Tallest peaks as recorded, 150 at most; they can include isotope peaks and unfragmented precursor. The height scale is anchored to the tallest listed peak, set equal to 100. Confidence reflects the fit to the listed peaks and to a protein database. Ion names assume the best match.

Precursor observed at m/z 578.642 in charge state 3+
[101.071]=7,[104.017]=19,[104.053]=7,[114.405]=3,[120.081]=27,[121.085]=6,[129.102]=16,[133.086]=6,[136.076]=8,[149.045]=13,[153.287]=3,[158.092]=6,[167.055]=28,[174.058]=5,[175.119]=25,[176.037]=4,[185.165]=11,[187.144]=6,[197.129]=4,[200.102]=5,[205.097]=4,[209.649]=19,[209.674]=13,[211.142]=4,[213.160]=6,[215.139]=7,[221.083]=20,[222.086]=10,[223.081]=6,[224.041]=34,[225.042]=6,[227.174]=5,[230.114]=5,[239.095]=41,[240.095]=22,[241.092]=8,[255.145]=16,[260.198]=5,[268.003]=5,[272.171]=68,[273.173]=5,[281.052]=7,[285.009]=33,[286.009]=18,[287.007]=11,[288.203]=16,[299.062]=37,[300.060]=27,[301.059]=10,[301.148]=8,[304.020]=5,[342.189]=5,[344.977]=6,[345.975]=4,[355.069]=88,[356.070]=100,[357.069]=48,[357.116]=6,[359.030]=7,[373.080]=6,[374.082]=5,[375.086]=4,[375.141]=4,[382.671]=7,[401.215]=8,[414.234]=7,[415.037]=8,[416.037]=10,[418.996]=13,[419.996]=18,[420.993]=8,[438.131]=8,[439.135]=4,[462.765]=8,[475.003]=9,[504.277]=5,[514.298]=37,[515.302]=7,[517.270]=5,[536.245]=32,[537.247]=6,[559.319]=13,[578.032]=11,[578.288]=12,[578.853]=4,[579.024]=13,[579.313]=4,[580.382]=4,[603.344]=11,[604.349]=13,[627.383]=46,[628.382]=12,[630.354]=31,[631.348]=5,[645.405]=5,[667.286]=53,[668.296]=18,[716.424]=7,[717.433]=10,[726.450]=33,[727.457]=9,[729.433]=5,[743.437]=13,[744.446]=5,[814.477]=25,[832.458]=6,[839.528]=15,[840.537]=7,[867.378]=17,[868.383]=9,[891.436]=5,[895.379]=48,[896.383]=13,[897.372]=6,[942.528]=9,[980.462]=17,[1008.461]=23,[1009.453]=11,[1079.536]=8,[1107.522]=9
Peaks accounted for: [(175.12, "y1"), (272.17, "y2"), (401.22, "y3"), (514.30, "y4"), (627.38, "y5"), (726.45, "y6"), (839.53, "y7"), (536.25, "b4"), (667.29, "b5"), (382.67, "b6^2"), (895.38, "b7"), (1008.46, "b8"), (1107.52, "b9"), (158.09, "y1-NH3"), (255.15, "y2-NH3"), (980.46, "a8"), (1079.54, "a9"), (104.05, "immonium M"), (136.08, "immonium Y"), (273.17, "y2+i"), (515.30, "y4+i"), (537.25, "b4+i"), (628.38, "y5+i"), (727.46, "y6+i"), (840.54, "y7+i"), (896.38, "b7+i")]
Match: RYTDMPMLVLLEPR
Probability: 99%
Mods: none; Chemical formula: C77H128N20O21S2; Explained intensity: 30%

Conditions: Digestion was done with trypsin. The spectra were recorded on Q Exactive HF.